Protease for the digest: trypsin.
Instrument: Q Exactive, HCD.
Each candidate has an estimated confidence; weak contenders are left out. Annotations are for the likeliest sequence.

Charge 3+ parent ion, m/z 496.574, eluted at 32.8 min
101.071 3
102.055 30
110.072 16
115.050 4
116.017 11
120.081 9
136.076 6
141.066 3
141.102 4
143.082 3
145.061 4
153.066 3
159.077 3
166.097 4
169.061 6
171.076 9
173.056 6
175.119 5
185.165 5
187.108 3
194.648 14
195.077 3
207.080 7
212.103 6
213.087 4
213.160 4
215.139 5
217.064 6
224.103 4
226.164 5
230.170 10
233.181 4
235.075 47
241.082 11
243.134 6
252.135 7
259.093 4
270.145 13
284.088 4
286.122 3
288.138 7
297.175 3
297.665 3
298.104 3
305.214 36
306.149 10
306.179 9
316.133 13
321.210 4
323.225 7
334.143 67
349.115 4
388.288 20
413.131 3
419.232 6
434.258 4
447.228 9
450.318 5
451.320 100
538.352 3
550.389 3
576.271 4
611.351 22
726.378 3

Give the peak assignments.
451.320 y1+; 226.164 y1++; 611.351 y2+; 306.179 y2++; 726.378 y3+; 235.075 b2+; 334.143 b3+; 447.228 b4+; 576.271 b5+; 297.665 y2-NH3++; 171.076 b2-CH4SO+; 217.064 b2-H2O+; 270.145 b3-CH4SO+; 316.133 b3-H2O+; 207.080 a2+; 306.149 a3+; 419.232 a4+; 145.061 internal GD-CO; 173.056 internal GD; 185.165 internal VI-CO; 187.108 internal SV; 213.160 internal VI; 215.139 internal IE-CO; 241.082 internal EE-H2O; 243.134 internal IE; 259.093 internal EE; 102.055 Imm-E; 305.214 intact tag

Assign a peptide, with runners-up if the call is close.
{"M[+15.9949]SVIEEGDC[+57.0215]K[+304.2071]": 0.99}